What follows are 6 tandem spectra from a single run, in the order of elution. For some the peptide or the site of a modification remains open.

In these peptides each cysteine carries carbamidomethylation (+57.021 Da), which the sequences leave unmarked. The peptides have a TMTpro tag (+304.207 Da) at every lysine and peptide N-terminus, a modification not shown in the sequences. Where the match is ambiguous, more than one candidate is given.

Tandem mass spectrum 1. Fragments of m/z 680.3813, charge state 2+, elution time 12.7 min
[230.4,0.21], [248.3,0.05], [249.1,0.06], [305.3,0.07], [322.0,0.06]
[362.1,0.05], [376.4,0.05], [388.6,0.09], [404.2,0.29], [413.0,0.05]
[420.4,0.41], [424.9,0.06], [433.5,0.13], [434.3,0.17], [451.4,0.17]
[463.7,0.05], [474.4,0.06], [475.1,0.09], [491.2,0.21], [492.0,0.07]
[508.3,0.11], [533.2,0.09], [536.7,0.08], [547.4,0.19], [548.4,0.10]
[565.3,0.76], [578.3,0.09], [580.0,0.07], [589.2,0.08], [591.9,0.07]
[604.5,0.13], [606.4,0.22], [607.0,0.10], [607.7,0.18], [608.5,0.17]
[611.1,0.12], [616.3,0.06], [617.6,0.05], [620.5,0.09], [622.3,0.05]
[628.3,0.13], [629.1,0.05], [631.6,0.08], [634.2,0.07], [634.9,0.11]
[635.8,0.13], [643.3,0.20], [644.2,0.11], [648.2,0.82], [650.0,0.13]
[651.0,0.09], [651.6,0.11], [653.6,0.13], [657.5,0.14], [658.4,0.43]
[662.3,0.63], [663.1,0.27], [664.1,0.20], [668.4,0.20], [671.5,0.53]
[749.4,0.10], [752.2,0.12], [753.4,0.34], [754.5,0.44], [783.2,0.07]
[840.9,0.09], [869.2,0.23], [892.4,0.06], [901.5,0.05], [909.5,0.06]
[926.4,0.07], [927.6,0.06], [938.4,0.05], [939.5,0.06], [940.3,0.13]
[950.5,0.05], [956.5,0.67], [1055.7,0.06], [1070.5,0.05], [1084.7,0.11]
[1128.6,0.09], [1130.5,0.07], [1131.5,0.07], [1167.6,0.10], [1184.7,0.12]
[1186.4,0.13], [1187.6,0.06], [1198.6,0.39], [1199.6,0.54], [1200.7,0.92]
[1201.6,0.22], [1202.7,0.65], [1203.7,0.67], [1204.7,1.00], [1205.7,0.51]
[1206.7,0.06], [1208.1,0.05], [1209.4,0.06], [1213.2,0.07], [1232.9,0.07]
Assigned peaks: 451.4 -> y1 +K; 611.1 -> y2 +C; 668.4 -> y3 +G; 869.2 -> y5 +SN; 956.5 -> y6 +S; 404.2 -> b1 +V; 491.2 -> b2 +S; 578.3 -> b3 +S; 749.4 -> b5 +NG; 909.5 -> b6 +C; 938.4 -> y6-H2O; 892.4 -> b6-NH3; 671.5 -> precursor-H2O(2+); 492.0 -> b2+i
Suggested sequence: VSSNGCK - fairly confident
Mods: only the fixed ones
Molecular formula: C44[13C]14H100N12[15N]4O18S
Cleavages seen: 6 of 6
Observed mass: 1358.748 Da

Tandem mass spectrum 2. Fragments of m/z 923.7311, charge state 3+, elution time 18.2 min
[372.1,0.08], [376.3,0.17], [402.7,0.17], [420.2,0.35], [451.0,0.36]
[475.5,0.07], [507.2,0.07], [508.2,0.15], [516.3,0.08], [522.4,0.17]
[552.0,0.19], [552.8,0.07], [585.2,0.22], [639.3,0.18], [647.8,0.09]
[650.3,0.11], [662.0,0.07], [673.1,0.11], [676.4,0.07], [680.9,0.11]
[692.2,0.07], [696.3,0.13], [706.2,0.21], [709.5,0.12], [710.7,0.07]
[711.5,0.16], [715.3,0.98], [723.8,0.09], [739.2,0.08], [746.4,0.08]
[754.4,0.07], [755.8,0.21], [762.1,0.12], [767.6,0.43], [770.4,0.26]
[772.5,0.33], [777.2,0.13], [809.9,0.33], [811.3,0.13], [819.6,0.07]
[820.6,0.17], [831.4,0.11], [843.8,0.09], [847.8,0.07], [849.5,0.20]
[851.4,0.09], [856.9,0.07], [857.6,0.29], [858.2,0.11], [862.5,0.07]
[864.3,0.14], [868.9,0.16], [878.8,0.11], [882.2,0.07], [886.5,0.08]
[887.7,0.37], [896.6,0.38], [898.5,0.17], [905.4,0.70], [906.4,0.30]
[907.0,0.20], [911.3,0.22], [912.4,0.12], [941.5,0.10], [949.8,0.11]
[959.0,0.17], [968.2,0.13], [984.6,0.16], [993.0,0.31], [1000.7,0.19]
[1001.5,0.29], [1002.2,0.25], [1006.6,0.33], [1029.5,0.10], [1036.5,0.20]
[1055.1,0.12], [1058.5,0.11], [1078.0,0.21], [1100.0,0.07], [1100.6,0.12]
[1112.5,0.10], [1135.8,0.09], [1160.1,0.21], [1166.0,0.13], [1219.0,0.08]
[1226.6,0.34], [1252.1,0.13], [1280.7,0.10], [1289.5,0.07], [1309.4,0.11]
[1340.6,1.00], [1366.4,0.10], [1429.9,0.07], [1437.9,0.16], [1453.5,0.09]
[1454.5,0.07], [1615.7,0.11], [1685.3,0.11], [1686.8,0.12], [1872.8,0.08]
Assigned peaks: 451.0 -> y1 +K; 767.6 -> y4 +SQT; 898.5 -> y5 +M; 1058.5 -> y6 +C; 1429.9 -> y9 +PNC; 715.3 -> y9(2+); 772.5 -> y10(2+) +N; 858.2 -> y12(2+) +GN; 420.2 -> b1 +D; 911.3 -> b6; 968.2 -> b7 +G; 1112.5 -> b9 +SG; 1226.6 -> b10 +N; 1340.6 -> b11 +N; 1002.2 -> b16(2+); 1160.1 -> b19(2+) +SQT; 516.3 -> b3-H2O; 676.4 -> b4-H2O; 662.0 -> b11-H2O(2+); 993.0 -> b16-H2O(2+); 1036.5 -> b17-H2O(2+); 1100.6 -> b18-H2O(2+); 912.4 -> b6+i
Suggested sequence: DGGCCGGSGNNPNCCMSQTK - confident
Mods: only the fixed ones
Molecular formula: C93[13C]14H175N31[15N]4O40S5
Cleavages seen: 11 of 19
Observed mass: 2768.171 Da

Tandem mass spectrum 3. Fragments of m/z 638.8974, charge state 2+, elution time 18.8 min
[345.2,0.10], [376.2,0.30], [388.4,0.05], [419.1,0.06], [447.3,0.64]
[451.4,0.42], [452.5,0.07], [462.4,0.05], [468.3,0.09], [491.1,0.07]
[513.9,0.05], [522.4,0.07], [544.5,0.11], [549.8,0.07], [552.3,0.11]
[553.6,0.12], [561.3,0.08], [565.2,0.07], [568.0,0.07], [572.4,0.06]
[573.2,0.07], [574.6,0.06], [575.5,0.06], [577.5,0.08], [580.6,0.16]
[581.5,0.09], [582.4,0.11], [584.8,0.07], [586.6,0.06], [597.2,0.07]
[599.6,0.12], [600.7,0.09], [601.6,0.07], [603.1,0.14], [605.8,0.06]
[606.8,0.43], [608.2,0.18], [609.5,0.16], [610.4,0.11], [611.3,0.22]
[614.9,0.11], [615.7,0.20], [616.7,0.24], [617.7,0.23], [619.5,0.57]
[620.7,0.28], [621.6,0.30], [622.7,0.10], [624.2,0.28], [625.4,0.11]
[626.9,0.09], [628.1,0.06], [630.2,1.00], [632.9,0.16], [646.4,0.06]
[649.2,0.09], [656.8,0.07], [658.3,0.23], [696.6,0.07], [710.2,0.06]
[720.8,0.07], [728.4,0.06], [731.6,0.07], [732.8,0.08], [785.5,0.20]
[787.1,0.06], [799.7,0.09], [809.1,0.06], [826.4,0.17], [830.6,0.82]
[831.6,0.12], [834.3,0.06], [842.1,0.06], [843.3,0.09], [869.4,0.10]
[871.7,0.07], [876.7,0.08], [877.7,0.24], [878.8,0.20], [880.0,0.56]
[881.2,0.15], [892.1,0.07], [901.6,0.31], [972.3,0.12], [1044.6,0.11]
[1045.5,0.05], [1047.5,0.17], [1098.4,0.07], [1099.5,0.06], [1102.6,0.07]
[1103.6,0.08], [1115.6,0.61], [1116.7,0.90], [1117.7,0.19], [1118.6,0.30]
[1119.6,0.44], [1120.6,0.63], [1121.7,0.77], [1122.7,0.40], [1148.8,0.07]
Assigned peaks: 451.4 -> y1 +K; 522.4 -> y2 +A; 619.5 -> y3 +P; 830.6 -> y5 +PN; 901.6 -> y6 +A; 376.2 -> b1 +A; 447.3 -> b2 +A; 544.5 -> b3 +P; 658.3 -> b4 +N; 826.4 -> b6 +PA; 630.2 -> precursor-H2O(2+); 452.5 -> y1+i; 620.7 -> y3+i; 831.6 -> y5+i
Suggested sequence: AAPNPAK - leaning
Observed mass: 1275.780 Da

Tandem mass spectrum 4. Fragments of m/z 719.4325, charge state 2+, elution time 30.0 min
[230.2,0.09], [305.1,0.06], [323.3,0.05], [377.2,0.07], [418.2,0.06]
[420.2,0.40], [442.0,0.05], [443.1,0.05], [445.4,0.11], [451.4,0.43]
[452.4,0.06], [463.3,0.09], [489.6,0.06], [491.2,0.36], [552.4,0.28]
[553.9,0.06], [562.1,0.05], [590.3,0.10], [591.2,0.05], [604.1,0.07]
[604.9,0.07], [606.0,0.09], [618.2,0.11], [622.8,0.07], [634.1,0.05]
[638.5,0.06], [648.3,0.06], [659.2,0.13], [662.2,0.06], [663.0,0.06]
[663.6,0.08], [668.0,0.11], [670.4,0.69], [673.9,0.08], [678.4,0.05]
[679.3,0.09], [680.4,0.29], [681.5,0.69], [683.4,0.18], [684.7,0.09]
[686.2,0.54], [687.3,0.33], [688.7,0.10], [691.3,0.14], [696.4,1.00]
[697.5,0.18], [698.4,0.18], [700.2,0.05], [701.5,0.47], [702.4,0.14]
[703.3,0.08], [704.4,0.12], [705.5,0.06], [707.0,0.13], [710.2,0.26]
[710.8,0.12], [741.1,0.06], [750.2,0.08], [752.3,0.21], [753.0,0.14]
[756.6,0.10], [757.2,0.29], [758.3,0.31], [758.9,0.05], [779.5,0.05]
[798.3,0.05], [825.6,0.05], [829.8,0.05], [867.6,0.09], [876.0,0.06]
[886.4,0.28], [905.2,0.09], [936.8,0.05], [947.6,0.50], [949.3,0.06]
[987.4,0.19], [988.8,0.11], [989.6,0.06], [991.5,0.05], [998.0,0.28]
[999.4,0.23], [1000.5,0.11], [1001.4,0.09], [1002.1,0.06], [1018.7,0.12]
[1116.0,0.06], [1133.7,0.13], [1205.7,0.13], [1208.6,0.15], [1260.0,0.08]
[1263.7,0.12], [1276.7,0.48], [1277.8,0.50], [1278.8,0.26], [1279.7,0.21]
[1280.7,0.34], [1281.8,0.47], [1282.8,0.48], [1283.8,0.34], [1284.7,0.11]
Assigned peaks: 451.4 -> y1 +K; 552.4 -> y2 +T; 680.4 -> y3 +Q; 590.3 -> b3 +SPT; 758.3 -> b5 +PA; 886.4 -> b6 +Q; 987.4 -> b7 +T; 452.4 -> y1+i; 591.2 -> b3+i
Suggested sequence: SPTPAQTK - fairly confident
Mods: only the fixed ones
Molecular formula: C51[13C]14H110N12[15N]4O19
Cleavages seen: 4 of 7
Observed mass: 1436.850 Da

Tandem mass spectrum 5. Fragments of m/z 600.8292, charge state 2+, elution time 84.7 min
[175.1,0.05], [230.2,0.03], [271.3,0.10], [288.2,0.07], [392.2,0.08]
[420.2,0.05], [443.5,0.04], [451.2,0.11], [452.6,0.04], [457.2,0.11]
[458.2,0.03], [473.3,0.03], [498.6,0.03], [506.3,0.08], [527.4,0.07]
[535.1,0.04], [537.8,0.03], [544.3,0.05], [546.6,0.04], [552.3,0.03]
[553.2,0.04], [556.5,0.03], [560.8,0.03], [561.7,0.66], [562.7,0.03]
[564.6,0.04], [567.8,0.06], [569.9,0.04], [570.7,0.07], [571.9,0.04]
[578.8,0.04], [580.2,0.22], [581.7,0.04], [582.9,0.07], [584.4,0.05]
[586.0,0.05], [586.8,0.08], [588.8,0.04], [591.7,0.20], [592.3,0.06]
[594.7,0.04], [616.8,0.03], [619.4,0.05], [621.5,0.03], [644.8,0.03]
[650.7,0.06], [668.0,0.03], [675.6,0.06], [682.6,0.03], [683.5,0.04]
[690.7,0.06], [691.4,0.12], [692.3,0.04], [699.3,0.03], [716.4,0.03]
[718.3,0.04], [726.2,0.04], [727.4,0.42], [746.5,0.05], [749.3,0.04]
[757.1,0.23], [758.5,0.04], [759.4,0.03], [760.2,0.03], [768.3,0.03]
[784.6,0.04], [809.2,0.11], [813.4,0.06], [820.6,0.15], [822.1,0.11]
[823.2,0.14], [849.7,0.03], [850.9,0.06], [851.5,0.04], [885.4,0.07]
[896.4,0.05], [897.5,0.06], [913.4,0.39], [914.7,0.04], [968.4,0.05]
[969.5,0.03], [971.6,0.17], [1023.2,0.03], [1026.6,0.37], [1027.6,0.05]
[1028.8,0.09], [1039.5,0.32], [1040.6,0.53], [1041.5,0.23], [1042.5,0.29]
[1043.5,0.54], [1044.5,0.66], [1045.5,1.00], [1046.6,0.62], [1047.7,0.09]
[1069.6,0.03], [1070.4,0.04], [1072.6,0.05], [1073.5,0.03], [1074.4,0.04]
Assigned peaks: 175.1 -> y1 +R; 288.2 -> y2 +L; 809.2 -> y6; 392.2 -> b1 +S; 580.2 -> b3 +GM; 727.4 -> b4 +F; 913.4 -> b5 +W; 1026.6 -> b6 +L; 271.3 -> y2-NH3; 457.2 -> y3-NH3; 552.3 -> a3; 591.7 -> precursor-H2O(2+); 458.2 -> y3-NH3+i; 1027.6 -> b6+i
Suggested sequence: SGMFWLR - tentative
Observed mass: 1199.644 Da

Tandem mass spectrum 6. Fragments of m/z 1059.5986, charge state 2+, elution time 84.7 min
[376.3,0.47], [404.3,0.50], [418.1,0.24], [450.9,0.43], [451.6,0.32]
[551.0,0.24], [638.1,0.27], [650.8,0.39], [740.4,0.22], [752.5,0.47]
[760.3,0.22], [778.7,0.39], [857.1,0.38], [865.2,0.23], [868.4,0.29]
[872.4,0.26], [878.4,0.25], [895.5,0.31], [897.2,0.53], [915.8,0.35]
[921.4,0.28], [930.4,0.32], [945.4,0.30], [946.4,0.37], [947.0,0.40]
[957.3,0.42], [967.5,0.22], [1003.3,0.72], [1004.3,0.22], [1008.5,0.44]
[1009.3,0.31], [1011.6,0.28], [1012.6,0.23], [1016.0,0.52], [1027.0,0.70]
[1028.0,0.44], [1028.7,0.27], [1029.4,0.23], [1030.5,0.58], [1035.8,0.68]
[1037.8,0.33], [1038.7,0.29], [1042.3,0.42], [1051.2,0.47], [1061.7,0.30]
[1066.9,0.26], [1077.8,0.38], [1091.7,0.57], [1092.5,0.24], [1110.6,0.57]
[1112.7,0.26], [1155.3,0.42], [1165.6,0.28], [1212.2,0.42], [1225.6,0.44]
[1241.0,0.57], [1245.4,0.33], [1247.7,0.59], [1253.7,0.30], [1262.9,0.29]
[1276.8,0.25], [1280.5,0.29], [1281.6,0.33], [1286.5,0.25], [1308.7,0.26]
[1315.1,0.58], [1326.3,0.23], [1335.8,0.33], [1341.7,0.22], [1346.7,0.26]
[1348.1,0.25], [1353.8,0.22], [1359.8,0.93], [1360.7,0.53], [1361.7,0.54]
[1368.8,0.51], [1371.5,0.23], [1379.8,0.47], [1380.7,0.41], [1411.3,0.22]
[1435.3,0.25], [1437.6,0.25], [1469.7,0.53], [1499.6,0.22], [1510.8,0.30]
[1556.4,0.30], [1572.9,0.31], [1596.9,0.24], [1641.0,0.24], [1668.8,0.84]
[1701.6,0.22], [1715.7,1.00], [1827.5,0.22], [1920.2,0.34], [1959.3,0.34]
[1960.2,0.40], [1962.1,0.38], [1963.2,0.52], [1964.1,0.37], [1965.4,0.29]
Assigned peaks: 778.7 -> y5; 1110.6 -> y9; 1280.5 -> y11 +GL; 404.3 -> b1 +V; 895.5 -> b6; 1008.5 -> b7 +L; 1253.7 -> b10 +GGM; 1596.9 -> b14; 760.3 -> y5-H2O; 1092.5 -> y9-H2O; 376.3 -> a1; 1009.3 -> b7+i
Suggested sequence: VFVTSGLGGMSGAQAK - fairly confident
Mods: only the fixed ones
Molecular formula: C81[13C]14H158N20[15N]4O27S
Cleavages seen: 7 of 15
Observed mass: 2117.183 Da

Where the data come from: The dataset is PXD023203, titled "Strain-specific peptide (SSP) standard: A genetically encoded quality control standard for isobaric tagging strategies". Sample source (organism): Mus musculus. The peptides come from proteins digested with trypsin. Instrument = Orbitrap Eclipse; fragmentation = CID. Fragment tolerance: 0.5 m/z.